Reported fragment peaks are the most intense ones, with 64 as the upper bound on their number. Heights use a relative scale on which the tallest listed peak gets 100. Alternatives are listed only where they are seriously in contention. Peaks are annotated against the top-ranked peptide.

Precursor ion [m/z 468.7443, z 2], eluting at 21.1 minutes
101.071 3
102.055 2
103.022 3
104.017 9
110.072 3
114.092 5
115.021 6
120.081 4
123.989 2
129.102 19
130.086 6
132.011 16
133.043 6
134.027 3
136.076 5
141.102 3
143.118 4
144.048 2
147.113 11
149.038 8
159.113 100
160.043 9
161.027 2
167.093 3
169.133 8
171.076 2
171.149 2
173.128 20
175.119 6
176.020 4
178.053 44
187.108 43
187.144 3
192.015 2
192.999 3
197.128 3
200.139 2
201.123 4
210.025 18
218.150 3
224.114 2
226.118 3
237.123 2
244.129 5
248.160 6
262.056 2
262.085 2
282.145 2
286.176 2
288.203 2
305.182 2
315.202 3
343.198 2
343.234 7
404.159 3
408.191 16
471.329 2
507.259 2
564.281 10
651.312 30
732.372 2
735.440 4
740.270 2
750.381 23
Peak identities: a2 159.113, b2 187.108, y6 651.312, y7 750.381, y1-18 129.102, y3 408.191, y1 147.113, y5 564.281, imm C(cam) 133.043, y1-17 130.086, y2 248.160, internal VSG 244.129, internal VSG-18 226.118, internal SGVC(cam) 404.159, y4 507.259, internal C(cam)T 262.085, internal VVSG 343.198, b3 286.176, y7-18 732.372
Top candidate: SVVSGVC(cam)TK 99%
Modifications: carbamidomethylation on C7
Monoisotopic mass: 935.4746 Da
Precursor mass error: -0.6 ppm
Intensity explained: 55%

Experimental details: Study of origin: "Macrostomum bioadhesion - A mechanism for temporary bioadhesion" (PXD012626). Species of origin: Macrostomum lignano. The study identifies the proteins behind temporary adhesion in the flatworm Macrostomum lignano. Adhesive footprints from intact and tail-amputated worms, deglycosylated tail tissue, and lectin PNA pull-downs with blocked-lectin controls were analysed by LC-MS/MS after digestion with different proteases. Sample conditions: strain: DV1; material: adhesive footprints. Cleaved with trypsin. Instrument: Q Exactive; fragmentation: HCD.